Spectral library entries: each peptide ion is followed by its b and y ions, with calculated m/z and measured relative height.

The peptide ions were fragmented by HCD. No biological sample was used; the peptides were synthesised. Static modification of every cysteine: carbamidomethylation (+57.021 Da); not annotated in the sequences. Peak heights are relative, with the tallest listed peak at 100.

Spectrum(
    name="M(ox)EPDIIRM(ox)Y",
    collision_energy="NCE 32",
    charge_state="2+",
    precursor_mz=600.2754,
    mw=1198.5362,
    mzs=np.array([182.081,277.085,329.117,356.197,374.138,462.236,485.218,489.165,598.302,602.249,711.386,826.413,871.434,923.466,1052.508]),
    intensities=np.array([4,31,2,1,2,35,14,2,22,2,24,22,1,100,4]),
    ion=["y1","b2","y2","y5++","b3","y7++","y3","b4","y4","b5","y5","y6","b7","y7","y8"]
)

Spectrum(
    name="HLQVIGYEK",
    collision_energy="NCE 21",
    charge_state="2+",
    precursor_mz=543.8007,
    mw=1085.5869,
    mzs=np.array([147.113,251.150,276.155,324.695,379.209,406.227,439.219,475.271,478.277,496.240,591.361,609.324,648.383,708.393,811.446,836.451,940.489,949.535]),
    intensities=np.array([17,100,9,1,8,1,3,7,11,16,13,12,7,17,11,87,21,33]),
    ion=["y1","b2","y2","b6++","b3","b7++","y3","y8++","b4","y4","b5","y5","b6","y6","b7","y7","b8","y8"]
)

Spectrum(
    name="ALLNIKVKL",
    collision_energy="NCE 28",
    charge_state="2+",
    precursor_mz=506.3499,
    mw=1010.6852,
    mzs=np.array([132.102,185.128,260.197,414.289,470.831,487.360,714.487,752.503,827.571]),
    intensities=np.array([100,39,17,29,11,16,32,14,53]),
    ion=["y1","b2","y2","y7++","y8++","y4","y6","b7","y7"]
)

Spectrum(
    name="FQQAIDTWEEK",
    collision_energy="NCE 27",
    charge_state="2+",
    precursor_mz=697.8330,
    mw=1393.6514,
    mzs=np.array([147.113,276.134,404.193,405.198,475.230,588.314,591.277,692.325,807.352,920.436,991.473,1119.532]),
    intensities=np.array([12,78,26,9,12,12,9,25,44,34,74,100]),
    ion=["y1","b2","b3","y3","b4","b5","y4","y5","y6","y7","y8","y9"]
)

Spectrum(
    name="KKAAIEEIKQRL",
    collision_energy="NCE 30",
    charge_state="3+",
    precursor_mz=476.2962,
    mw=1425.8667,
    mzs=np.array([129.102,132.102,200.139,257.197,272.682,288.203,321.203,328.234,329.224,385.724,393.745,399.271,416.262,442.266,458.267,506.314,512.355,514.809,544.357,550.327,570.343,585.846,641.398,649.893,657.441,770.441,786.483,883.525,915.526,1028.610,1099.647,1170.684]),
    intensities=np.array([56,2,1,6,8,3,1,1,27,3,5,1,23,1,8,1,3,11,30,18,1,99,11,100,12,11,11,4,11,3,3,2]),
    ion=["b2++","y1","b4++","b2","y4++","y2","b6++","b3","y5++","b7++","y6++","b4","y3","b8++","y7++","b9++","b5","y8++","y4","y9++","b10++","y10++","b6","y11++","y5","b7","y6","b8","y7","y8","y9","y10"]
)

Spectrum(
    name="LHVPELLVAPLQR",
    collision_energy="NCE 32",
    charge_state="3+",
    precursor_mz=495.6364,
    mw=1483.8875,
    mzs=np.array([175.119,208.634,251.150,257.161,292.679,303.178,345.203,350.219,401.745,416.262,451.279,513.314,576.314,584.352,683.420,689.398,796.504,802.482,901.551,972.588]),
    intensities=np.array([7,1,16,43,6,6,4,41,8,11,1,100,15,61,53,55,6,46,7,1]),
    ion=["y1","y3++","b2","y4++","y5++","y2","b6++","b3","b7++","y3","b8++","y4","b5","y5","y6","b6","y7","b7","b8","b9"]
)

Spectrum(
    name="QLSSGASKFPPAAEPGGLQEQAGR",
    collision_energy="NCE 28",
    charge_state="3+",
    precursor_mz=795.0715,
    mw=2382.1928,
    mzs=np.array([175.119,232.140,242.150,303.178,329.182,344.672,416.214,431.236,502.264,506.762,544.273,550.790,560.279,571.283,586.309,621.828,631.305,686.349,688.337,690.847,739.373,759.400,763.386,801.421,812.908,858.443,876.955,906.468,915.464,920.471,955.990,984.500,1003.521,1012.517,1028.016,1071.532,1141.560,1171.611,1212.597,1242.648,1283.634,1371.690,1380.687,1477.739]),
    intensities=np.array([3,3,9,4,6,1,1,5,2,100,3,1,9,3,2,3,1,6,9,1,18,4,1,3,2,7,2,15,12,5,3,7,2,58,6,8,5,2,2,3,1,15,3,5]),
    ion=["y1","y2","b2","y3","b3","y6++","b4","y4","b10++","y10++","b6","b11++","y5","y11++","b12++","b13++","b7","b14++","y6","y14++","y15++","b8","b16++","y7","y16++","y8","y17++","b9","y9","y18++","y19++","y20++","b10","y10","y21++","y22++","y11","b12","y12","b13","y13","b14","y14","y15"]
)

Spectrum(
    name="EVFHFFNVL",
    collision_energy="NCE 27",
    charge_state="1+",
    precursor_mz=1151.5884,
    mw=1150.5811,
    mzs=np.array([513.246,660.314,776.409,807.382,921.425,923.477,1020.494]),
    intensities=np.array([39,63,24,38,43,11,100]),
    ion=["b4","b5","y6","b6","b7","y7","b8"]
)